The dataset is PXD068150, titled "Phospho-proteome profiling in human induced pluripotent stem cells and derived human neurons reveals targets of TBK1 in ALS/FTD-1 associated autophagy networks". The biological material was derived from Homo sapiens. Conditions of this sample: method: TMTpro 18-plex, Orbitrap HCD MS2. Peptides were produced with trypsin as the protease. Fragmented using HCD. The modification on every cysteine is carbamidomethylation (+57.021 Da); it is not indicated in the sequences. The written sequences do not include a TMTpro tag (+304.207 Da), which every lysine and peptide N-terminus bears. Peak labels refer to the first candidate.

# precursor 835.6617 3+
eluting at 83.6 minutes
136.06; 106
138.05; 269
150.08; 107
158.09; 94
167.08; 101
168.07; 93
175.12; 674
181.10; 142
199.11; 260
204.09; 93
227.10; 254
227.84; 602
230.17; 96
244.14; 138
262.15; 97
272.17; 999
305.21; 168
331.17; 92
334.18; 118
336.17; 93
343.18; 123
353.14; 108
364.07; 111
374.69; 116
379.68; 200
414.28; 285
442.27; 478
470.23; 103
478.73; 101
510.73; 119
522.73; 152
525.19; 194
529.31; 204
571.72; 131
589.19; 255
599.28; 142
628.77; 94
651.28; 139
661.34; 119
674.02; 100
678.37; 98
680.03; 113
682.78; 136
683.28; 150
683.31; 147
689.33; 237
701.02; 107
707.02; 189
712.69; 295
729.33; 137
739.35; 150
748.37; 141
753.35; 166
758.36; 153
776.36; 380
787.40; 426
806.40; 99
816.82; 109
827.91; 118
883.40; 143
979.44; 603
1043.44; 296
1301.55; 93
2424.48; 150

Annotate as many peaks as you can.
- y1, 175.12
- y2, 272.17
- b1, 442.27
- b2, 529.31
- b3, 689.33
- b4, 776.36
- b6 2+, 510.73
- b10 2+, 682.78
- y1-NH3, 158.09
- y4-H3PO4, 470.23
- y5-H3PO4, 599.28
- y9-H3PO4, 1043.44
- b3-H2O 2+, 336.17
- b4-H2O, 758.36
- b4-H2O 2+, 379.68
- a1, 414.28
- a3, 661.34
- a4, 748.37
- int PM[+15.9949]GDGD, 589.19
- tag ion, 305.21
- b10 2+ iso1, 683.28

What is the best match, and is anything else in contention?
{"HSCSPM[+15.9949]GDGDPEAM[+15.9949]EES[+79.9663]PR": "very high"}